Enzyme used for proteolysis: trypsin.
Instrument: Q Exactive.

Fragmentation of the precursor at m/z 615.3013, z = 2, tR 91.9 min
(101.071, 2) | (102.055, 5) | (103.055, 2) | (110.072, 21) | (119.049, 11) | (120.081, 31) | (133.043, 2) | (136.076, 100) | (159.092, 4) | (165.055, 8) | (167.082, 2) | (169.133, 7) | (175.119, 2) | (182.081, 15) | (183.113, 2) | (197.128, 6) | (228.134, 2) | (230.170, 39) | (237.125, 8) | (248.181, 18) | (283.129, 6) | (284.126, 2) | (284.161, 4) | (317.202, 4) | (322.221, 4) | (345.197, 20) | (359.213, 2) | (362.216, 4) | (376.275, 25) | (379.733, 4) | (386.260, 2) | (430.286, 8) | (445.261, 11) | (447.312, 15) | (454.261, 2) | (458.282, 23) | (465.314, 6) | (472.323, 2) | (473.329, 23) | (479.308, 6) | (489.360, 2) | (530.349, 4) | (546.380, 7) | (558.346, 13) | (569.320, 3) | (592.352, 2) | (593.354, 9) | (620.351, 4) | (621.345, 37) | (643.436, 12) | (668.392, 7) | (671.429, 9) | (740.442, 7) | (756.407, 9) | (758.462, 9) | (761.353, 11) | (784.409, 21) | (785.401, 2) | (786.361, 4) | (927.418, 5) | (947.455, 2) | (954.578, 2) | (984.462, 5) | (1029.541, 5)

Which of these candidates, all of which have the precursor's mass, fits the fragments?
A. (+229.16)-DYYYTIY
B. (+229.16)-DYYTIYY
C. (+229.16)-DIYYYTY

(+229.16)-DIYYYTY, labeled C. Totals of matched b and y ions: 2 for A, 2 for B and 6 for C.

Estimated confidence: 98%
Labelled peaks: 136.08 (immonium Y), 230.17 (whole tag), 621.35 (b3+), 458.28 (b2+), 784.41 (b4+), 345.20 (b1+), 182.08 (y1+), 593.35 (a3+), 430.29 (a2+), 283.13 (y2+), 317.20 (a1+)